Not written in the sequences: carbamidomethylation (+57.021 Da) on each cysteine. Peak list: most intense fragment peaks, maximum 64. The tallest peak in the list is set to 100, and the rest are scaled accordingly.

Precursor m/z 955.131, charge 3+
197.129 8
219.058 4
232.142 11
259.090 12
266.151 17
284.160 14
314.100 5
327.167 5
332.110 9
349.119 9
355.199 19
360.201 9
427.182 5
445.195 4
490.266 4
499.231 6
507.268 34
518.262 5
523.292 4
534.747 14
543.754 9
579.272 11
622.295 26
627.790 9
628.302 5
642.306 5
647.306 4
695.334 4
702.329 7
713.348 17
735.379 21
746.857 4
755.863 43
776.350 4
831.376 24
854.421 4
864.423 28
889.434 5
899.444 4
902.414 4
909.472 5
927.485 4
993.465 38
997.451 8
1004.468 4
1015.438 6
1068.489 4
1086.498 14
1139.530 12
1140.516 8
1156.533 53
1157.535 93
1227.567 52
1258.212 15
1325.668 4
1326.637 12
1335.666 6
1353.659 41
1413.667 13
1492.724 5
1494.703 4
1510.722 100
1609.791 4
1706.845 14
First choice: DDTLKEEPSAAPVPSVAYEELDFQGR
Reliability: very high
Molecular formula: C125H191N31O46
Calculated monoisotopic mass: 2862.3559 Da
Share of listed intensity explained: 86%
Bonds covered: 19 of 25
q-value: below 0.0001
Source protein: Programmed cell death protein 1 (Pdcd1, Q02242)
Position in protein: 208-233
Organism: Mus musculus
Marked peaks: 197.129 = int PV | 232.142 = y(2) | 266.151 = int VPS-H2O | 284.160 = int VPS | 314.100 = b(3)-H2O | 327.167 = int PSAA | 332.110 = b(3) | 355.199 = int PSVA | 360.201 = y(3) | 427.182 = b(4)-H2O | 445.195 = b(4) | 499.231 = b(9)-H2O++ | 507.268 = y(4) | 518.262 = int PSVAY | 523.292 = int PSAAPV | 534.747 = b(10)-H2O++ | 543.754 = b(10)++ | 579.272 = b(11)++ | 622.295 = y(5) | 647.306 = int PSVAYE | 702.329 = b(6) | 735.379 = y(6) | 746.857 = y(13)-H2O++ | 755.863 = y(13)++ | 831.376 = b(7) | 854.421 = b(17)++ | 864.423 = y(7) | 993.465 = y(8) | 997.451 = b(9)-H2O | 1068.489 = b(10)-H2O | 1086.498 = b(10) | 1139.530 = b(11)-H2O | 1140.516 = b(11)-NH3 | 1156.533 = y(9) | 1157.535 = b(11) | 1227.567 = y(10) | 1325.668 = a(13) | 1326.637 = y(11) | 1353.659 = b(13) | 1413.667 = y(12) | 1492.724 = y(13)-H2O | 1510.722 = y(13) | 1609.791 = y(14) | 1706.845 = y(15)

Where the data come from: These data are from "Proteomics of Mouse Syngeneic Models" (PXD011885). This one is from Mus musculus. Sample conditions: strain: EL4; tumor type: T cell lymphoma; extract: membrane-enriched fraction. Enzyme used for proteolysis: trypsin. For these measurements the instrument was Q Exactive and fragmentation was done by HCD.